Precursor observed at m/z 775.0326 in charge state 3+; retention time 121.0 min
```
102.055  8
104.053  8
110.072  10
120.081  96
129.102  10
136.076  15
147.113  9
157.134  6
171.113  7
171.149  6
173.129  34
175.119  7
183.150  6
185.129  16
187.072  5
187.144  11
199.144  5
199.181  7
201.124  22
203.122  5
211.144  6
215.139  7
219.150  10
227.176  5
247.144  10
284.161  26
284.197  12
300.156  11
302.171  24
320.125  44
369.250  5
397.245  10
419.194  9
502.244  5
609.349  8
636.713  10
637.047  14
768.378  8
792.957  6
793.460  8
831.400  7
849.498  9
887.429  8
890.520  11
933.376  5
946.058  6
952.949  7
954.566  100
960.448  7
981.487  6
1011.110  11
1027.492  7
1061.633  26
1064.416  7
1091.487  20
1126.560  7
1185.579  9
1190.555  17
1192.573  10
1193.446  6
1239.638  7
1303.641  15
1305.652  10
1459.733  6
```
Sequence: DGFVMGEGAGVLVMESLEHAM(ox)K (confident, 98%)
Molecular formula: C99H159N25O33S3; Calculated mass: 2322.0694 Da; Precursor mass error: +2.8 ppm; Backbone bonds with an ion: 11 of 21; Observed mass: 2322.076 Da; Order not fixed by the main ion series: D1-F3, G6-A9, G10-V11, S16-E18, H19-M21
Matched peaks: 120.081: F immonium, 320.125: b3, 1091.487: y9, 1190.555: y10, 1303.641: y11, 110.072: H immonium, 129.102: y1-H2O, 419.194: b4, 147.113: y1, 102.055: E immonium, 887.429: y17 2+, 104.053: M immonium, 1239.638: y11-CH4SO, 960.448: y8, 831.400: y7, 952.949: y18 2+, 1027.492: y9-CH4SO, 1126.560: y10-CH4SO, 1459.733: y13, 369.250: internal-GVLV, 502.244: y4

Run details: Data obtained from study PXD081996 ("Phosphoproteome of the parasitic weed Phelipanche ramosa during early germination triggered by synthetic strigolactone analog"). Phenol protein extraction with phosphatase inhibitors, SP3 trypsin digestion, TiO2 phosphopeptide enrichment; nanoLC (PepMap Neo C18, 120 min gradient) on Orbitrap Exploris 240, data-dependent HCD, label-free. Sample details: organism: Phelipanche ramosa; material: seeds. The peptides result from digestion with trypsin. How were the spectra acquired? On Orbitrap Exploris 240, using HCD.